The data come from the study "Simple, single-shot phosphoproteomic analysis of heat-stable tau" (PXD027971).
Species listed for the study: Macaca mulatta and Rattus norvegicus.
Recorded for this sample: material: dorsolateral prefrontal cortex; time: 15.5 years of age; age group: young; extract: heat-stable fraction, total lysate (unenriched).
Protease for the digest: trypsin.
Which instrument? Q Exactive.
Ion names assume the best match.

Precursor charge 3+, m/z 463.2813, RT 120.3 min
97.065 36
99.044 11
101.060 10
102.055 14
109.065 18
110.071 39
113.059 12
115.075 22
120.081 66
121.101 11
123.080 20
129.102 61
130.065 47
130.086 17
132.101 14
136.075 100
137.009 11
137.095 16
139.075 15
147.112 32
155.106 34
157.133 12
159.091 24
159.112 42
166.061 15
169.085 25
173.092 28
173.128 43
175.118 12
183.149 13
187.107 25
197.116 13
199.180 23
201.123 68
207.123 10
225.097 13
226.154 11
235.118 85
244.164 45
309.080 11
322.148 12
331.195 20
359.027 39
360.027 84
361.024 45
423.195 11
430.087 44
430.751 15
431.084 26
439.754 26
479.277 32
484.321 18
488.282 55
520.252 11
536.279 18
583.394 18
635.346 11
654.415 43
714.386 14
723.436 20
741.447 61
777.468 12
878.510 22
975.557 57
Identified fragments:
- 110.071: imm H
- 129.102: y1-H2O
- 130.086: y1-NH3
- 147.112: y1
- 159.112: a2
- 187.107: b2
- 226.154: y2-H2O
- 244.164: y2
- 322.148: internal PHS
- 331.195: y3
- 430.751: y8-H2O++
- 439.754: y8++
- 479.277: y9-H2O++
- 488.282: y9++
- 654.415: y6
- 723.436: y7-H2O
- 741.447: y7
- 878.510: y8
- 975.557: y9
Candidates:
1. VSLLPHSPLLSPK (confidence 99%)
Modified residues: none | Chemical formula: C65H110N16O17 | Calculated monoisotopic mass: 1386.8235 Da | Error: -1.0 ppm | Matched intensity: 35% | Organism: Macaca mulatta | Measured neutral mass: 1386.822 Da | Order not shown by the fragments: V1-S2, P8-L10